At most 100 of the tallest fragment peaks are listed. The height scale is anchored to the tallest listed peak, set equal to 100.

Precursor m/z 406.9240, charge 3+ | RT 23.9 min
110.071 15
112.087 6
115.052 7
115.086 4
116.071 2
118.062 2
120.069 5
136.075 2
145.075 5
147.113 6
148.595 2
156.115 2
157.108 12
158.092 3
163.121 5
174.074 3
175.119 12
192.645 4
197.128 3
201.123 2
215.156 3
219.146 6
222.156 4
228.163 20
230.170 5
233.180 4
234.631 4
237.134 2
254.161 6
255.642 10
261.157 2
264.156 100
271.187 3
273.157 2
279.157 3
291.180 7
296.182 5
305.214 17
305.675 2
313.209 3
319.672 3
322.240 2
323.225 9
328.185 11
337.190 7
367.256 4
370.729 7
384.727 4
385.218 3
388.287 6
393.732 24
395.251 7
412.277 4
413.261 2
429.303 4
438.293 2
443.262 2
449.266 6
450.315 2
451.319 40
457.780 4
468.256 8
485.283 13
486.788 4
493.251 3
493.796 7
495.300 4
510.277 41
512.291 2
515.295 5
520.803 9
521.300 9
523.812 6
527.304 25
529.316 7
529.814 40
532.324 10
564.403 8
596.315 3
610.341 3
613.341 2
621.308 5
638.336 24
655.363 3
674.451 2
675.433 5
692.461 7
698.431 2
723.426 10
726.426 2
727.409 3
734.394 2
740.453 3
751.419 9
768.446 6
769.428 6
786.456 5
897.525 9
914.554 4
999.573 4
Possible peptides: {"RRVDQLK[+304.2071]": "good, 95%"}
PTMs: a TMTpro tag on K7
Molecular formula: C46[13C]7H96N16[15N]2O14
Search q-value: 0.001
Protein: Keratin, type II cytoskeletal 1 (KRT1, P04264)
Position in protein: 240-246
Order not shown by the fragments: none
Marked peaks: imm. R-NH3 112.09 | b2-NH3²⁺ 148.60 | b2²⁺ 157.11 | b4-NH3²⁺ 255.64 | b4²⁺ 264.16 | b2-NH3 296.18 | cleaved tag 305.21 | b2 313.21 | b5-NH3²⁺ 319.67 | b5²⁺ 328.19 | b6²⁺ 384.73 | b3-NH3 395.25 | b3 412.28 | y1 451.32 | b4-NH3 510.28 | b4 527.30 | y2 564.40 | b5-NH3 638.34 | b5 655.36 | y3-H2O 674.45 | y3-NH3 675.43 | y3 692.46 | a6 740.45 | b6-NH3 751.42 | b6 768.45

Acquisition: The sample was prepared from Homo sapiens. Digest: trypsin. Instrument: Orbitrap Exploris 480 (fragmentation by HCD).